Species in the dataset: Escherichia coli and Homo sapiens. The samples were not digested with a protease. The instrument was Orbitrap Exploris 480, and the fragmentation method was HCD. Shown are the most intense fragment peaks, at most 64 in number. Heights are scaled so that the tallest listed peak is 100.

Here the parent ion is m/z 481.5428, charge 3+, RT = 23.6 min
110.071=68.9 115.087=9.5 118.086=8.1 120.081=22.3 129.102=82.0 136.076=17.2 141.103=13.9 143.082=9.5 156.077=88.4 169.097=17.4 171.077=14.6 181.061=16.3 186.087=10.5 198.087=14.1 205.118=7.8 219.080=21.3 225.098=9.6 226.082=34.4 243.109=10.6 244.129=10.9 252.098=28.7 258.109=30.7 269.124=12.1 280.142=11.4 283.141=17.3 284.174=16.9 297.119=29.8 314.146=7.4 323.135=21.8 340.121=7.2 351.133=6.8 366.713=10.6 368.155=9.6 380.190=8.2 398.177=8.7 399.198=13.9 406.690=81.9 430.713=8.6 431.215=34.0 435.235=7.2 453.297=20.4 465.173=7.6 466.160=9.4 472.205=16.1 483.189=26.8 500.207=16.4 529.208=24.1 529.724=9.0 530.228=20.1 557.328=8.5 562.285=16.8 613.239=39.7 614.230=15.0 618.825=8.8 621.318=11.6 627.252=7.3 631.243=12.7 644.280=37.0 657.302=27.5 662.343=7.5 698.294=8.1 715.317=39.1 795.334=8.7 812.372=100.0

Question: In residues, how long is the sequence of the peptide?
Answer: Residues: 13.

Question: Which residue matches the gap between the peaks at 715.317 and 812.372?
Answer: The spacing comes out at 97.055. That corresponds to proline (P), residue mass 97.053.

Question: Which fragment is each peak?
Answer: 156.077 y(1), 284.174 y(2), 399.198 y(3), 644.280 y(5), 715.317 y(6), 812.372 y(7), 406.690 y(7)^2, 472.205 y(8)^2, 529.724 y(9)^2, 243.109 b(2), 314.146 b(3), 500.207 b(5), 631.243 b(6), 627.252 y(5)-NH3, 698.294 y(6)-NH3, 795.334 y(7)-NH3, 398.177 y(7)-NH3^2, 225.098 b(2)-H2O, 226.082 b(2)-NH3, 297.119 b(3)-NH3, 368.155 b(4)-NH3, 483.189 b(5)-NH3, 613.239 b(6)-H2O, 614.230 b(6)-NH3, 115.087 internal AA-CO, 141.103 internal PA-CO, 143.082 internal AA, 169.097 internal PA, 186.087 internal NA, 244.129 internal DK, 258.109 internal AAD, 283.141 internal PAN, 529.208 internal PANMD, 657.302 internal PANMDK, 110.071 immonium H

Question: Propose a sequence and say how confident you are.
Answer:
  QNAADMPANMDKH: 99%

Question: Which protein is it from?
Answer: Cytosolic purine 5'-nucleotidase (NT5C2, P49902, Homo sapiens), residues 10 to 22.

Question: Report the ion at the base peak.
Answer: That peak, m/z 812.372, is y(7): the last 7 residues (PANMDKH), charge 1+.

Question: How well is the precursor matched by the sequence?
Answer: The theoretical value, m/z 481.5432, yields a relative error of -0.9 ppm.